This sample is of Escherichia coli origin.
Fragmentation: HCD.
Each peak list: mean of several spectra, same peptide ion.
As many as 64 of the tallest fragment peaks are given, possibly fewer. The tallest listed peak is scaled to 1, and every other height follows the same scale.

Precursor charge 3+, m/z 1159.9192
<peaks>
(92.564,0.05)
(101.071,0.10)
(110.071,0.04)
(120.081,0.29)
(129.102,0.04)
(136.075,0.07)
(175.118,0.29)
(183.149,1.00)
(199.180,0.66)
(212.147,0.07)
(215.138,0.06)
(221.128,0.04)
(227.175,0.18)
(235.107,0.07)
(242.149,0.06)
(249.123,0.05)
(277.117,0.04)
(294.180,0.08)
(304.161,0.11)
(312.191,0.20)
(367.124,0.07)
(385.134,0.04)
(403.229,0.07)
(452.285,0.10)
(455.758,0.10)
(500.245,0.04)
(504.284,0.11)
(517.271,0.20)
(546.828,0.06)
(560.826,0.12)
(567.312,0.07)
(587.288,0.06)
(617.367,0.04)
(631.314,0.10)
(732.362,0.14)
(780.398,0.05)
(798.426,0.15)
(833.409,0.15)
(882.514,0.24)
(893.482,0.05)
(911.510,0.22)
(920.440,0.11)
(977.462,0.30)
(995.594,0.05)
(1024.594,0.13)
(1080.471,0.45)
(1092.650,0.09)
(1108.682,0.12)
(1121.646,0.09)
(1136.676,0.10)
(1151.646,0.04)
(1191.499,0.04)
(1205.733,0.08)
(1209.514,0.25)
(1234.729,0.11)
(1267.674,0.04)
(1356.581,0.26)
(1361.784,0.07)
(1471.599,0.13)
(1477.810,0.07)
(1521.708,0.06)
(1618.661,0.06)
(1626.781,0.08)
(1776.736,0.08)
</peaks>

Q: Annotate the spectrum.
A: y1 175.118; y2 304.161; y3 403.229; y4 517.271; y5 631.314; y6 732.362; y7 833.409; y8 920.440; y9 977.462; y10 1080.471; y11 1209.514; y12 1356.581; y13 1471.599; y16 1776.736; b2 227.175; b10 1136.676; b11++ 617.367; y4-NH3 500.245; y11-H2O 1191.499; a2 199.180; a10 1108.682; int. IT 215.138; int. TF-CO 221.128; int. LQ 242.149; int. TF 249.123; int. FE 277.117; int. PIT-H2O 294.180; int. PIT 312.191; int. PLLQ 452.285; imm(Q) 101.071; imm(F) 120.081

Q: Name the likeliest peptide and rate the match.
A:
1. LIPITSQNRIPLLQNGTFDFECGSTTNNVER - 0.99

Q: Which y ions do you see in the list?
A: y1, y2, y3, y4, y5, y6, y7, y8, y9, y10, y11, y12, y13 and y16.

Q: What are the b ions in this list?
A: b2, b10 and b11.

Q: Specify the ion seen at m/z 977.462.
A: The ion observed at m/z 977.462 is y9. It represents the last 9 residues (GSTTNNVER), charge 1+.

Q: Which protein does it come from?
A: Glutamate/aspartate import solute-binding protein (gltI, P37902), residues 90 to 120.